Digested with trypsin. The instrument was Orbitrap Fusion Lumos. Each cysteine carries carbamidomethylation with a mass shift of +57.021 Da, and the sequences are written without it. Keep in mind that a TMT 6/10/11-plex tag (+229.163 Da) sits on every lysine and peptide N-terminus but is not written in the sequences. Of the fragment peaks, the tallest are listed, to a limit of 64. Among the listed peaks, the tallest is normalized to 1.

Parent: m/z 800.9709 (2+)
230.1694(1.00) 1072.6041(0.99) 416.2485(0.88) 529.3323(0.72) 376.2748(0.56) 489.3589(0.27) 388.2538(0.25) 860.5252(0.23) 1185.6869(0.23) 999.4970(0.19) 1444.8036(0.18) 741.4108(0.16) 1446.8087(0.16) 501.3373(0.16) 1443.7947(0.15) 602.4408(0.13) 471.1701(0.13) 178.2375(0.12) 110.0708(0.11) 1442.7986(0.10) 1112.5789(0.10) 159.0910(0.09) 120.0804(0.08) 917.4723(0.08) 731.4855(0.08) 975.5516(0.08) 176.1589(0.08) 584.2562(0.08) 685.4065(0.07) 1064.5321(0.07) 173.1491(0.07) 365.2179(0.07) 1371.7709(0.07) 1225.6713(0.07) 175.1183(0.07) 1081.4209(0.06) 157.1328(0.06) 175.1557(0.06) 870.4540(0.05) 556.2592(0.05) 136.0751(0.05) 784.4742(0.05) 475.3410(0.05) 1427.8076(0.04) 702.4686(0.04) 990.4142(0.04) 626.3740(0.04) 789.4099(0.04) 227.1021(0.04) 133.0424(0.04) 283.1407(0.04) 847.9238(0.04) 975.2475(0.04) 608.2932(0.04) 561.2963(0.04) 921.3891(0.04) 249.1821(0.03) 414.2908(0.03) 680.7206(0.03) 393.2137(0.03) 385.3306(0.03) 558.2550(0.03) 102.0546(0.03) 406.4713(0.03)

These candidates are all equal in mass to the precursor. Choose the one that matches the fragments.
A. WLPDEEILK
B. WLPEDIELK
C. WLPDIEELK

Option: A; peptide: WLPDEEILK.

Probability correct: 99%
Assignments: y1 +K at 376.2748; y2 +L at 489.3589; y3 +I at 602.4408; y4 +E at 731.4855; y5 +E at 860.5252; y6 +D at 975.5516; y7 +P at 1072.6041; y8 +L at 1185.6869; b1 +W at 416.2485; b2 +L at 529.3323; b4 +PD at 741.4108; b5 +E at 870.4540; b6 +E at 999.4970; b7 +I at 1112.5789; b8 +L at 1225.6713; a1 at 388.2538; a2 at 501.3373; internal-PDEE at 471.1701; internal-PDEEI at 584.2562; immonium E at 102.0546; immonium W at 159.0910; tag ion at 230.1694
Looks chimeric with: DQGSCGSCWAFGAVEAISDR (3+, m/z 801.36): y1 at 175.1183; y5 at 561.2963; y7 at 789.4099; y9 at 917.4723; b7 at 921.3891; y10 at 1064.5321; b8 at 1081.4209